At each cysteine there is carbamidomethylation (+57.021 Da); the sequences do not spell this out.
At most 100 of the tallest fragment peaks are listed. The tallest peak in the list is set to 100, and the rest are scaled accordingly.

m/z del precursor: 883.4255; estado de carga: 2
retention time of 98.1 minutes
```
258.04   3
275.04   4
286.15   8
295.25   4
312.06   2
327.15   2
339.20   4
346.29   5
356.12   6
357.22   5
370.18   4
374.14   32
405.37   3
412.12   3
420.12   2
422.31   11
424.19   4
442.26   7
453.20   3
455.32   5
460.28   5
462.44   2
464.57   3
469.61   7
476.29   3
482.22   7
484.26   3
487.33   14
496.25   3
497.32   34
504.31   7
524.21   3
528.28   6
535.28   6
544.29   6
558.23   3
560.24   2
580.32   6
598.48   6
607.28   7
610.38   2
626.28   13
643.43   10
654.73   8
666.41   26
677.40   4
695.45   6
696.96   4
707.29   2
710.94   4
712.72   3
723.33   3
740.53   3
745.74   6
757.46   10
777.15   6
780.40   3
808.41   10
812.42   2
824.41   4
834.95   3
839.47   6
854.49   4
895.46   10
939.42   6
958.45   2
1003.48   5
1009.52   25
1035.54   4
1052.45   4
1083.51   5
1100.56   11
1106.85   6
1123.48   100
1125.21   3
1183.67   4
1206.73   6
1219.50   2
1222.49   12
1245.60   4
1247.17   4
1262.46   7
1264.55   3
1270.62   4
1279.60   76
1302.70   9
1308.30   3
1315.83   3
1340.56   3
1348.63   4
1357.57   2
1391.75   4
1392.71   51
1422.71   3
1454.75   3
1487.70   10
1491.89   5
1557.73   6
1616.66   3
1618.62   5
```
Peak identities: 1123.48 (y9); 1279.60 (y11); 1392.71 (y12); 374.14 (b3); 666.41 (y5); 1009.52 (y8); 487.33 (b4); 626.28 (b6-NH3); 1222.49 (y10); 1100.56 (b10); 757.46 (b7); 1487.70 (b13-NH3); 643.43 (b6); 895.46 (y7); 356.12 (b3-H2O); 544.29 (b5); 346.29 (a3); 1083.51 (b10-NH3); 1491.89 (y13); 1245.60 (b11-H2O); 275.04 (b2); 854.49 (b8-NH3); 1391.75 (b12); 258.04 (b2-NH3)
Putative peptide: CNVIGVNNNDYQISR, almost certain, 99%
Elemental formula: C72H116N24O26S
Calculated mass: 1764.8213 Da
Intensity explained: 55%
Backbone bonds with an ion: 9 of 14
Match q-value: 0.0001

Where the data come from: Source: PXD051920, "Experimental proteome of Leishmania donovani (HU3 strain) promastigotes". The sample is from Leishmania donovani. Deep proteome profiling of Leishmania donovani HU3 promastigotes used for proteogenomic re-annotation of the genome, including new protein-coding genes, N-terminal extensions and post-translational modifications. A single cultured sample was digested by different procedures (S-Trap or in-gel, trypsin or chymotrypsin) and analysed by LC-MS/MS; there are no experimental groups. Conditions of this sample: strain: HU3; material: promastigote cells; time: mid-logarithmic growth phase; medium: RPMI with 10% fetal bovine serum and hemin. Protein digestion was performed with trypsin. Mass spectrometer used: LTQ Orbitrap Velos. Expect fragment mass errors of up to 0.5 m/z.